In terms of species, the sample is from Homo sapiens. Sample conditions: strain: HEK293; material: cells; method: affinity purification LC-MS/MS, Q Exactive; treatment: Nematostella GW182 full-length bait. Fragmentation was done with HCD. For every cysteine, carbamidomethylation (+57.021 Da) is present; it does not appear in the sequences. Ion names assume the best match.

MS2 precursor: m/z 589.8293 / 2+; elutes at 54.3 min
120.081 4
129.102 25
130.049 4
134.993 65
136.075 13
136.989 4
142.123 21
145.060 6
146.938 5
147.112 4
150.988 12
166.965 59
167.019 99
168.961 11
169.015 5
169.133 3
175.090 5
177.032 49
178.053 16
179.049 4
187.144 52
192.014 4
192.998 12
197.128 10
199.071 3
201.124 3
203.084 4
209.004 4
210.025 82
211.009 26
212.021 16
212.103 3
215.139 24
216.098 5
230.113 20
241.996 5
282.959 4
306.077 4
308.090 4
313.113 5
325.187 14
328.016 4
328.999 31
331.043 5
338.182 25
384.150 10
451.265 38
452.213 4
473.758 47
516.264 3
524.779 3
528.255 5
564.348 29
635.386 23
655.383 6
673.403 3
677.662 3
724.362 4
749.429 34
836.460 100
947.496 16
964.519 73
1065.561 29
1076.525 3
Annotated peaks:
y2 +RY	338.182
y3 +L	451.265
y4 +I	564.348
y5 +A	635.386
y6 +N	749.429
y7 +S	836.460
y8 +Q	964.519
y9 +T	1065.561
b2 +IT	215.139
y8-NH3	947.496
y8-H2O^2	473.758
y9-NH3^2	524.779
b2-H2O	197.128
b3-H2O	325.187
a2	187.144
internal-TQ-H2O	212.103
internal-QS	216.098
internal-TQ	230.113
imm Y	136.075
Sequence: ITQSNAILRY [0.99]
Calculated monoisotopic mass: 1177.6455 Da
Cleavages seen: 8 of 9
Neutral mass: 1177.644 Da